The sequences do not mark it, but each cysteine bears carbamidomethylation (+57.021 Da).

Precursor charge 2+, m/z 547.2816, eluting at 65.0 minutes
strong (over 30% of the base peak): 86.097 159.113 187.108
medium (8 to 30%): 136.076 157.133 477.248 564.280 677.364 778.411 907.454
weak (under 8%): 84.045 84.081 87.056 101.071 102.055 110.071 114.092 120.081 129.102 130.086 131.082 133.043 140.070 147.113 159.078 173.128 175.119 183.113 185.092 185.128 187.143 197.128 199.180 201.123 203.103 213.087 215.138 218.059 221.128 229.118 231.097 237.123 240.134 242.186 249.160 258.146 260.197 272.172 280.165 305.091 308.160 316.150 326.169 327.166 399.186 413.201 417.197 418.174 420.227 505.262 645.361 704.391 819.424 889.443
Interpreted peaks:
84.045,Imm-E-18
84.081,Imm-K-17
86.097,Imm-L/I
102.055,Imm-E
129.102,y1-18
130.086,y1-17
133.043,Imm-C(cam)
147.113,y1
159.113,a2
173.128,internal IS-28
183.113,internal IS-18
187.108,b2
187.143,internal TI-28
197.128,internal TI-18
201.123,internal IS
203.103,internal ET-28
213.087,internal ET-18
215.138,internal TI
218.059,internal GC
229.118,internal VE
231.097,internal ET
240.134,internal ISG-18
242.186,y2-18
258.146,internal ISG
260.197,y2
305.091,internal SGC
316.150,b3
399.186,b4-18
417.197,b4
418.174,internal ISGC
420.227,y3
477.248,y4
564.280,y5
677.364,y6
778.411,y7
889.443,y8-18
907.454,y8
Best match: SVETISGCLK - 99%
Monoisotopic mass: 1092.5485 Da | Matched intensity: 77% | Observed mass: 1092.549 Da | Order taken from the database: S1-V2

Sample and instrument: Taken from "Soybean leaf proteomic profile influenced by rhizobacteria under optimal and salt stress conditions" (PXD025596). Biological source: Glycine max. Sample details: material: leaf; setting: growth chamber, vermiculite; time: 28 days after planting. The proteins underwent trypsin digestion. MS used: Q Exactive HF.